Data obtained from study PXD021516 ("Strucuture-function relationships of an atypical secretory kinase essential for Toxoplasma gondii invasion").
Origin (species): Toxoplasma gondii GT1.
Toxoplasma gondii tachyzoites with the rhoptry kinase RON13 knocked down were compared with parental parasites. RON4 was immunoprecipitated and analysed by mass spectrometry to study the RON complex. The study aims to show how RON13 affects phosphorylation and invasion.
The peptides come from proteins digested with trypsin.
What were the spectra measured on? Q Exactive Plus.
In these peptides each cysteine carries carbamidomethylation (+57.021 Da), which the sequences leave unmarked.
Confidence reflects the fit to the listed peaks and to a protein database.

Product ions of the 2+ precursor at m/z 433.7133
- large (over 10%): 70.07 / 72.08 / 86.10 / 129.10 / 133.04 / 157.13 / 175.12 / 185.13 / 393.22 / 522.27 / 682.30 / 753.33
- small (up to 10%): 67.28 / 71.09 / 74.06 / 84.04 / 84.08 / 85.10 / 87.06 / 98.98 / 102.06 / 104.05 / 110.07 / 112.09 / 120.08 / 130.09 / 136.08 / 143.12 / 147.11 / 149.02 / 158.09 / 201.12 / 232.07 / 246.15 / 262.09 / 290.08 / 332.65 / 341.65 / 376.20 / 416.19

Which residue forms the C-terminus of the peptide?
Arginine, R.

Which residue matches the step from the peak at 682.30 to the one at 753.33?
Between the peaks lies a gap of 71.03, matching alanine (A), for which the residue mass is 71.04.

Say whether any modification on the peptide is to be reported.
The answer is no.

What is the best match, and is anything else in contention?
1) LACEFAR [almost certain]

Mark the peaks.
[(84.04, "immonium E-H2O"), (86.10, "immonium L/I"), (102.06, "immonium E"), (112.09, "immonium R-NH3"), (120.08, "immonium F"), (133.04, "immonium C(cam)"), (157.13, "a2"), (158.09, "y1-NH3"), (175.12, "y1"), (185.13, "b2"), (232.07, "int AC"), (246.15, "y2"), (262.09, "int CE-CO"), (290.08, "int CE"), (332.65, "y5-H2O^2"), (341.65, "y5^2"), (376.20, "y3-NH3"), (393.22, "y3"), (522.27, "y4"), (682.30, "y5"), (753.33, "y6")]

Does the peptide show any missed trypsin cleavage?
Zero missed sites.

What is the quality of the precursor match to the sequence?
Using the theoretical m/z of 433.7131, one obtains an error of +0.5 ppm.

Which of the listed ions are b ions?
b2.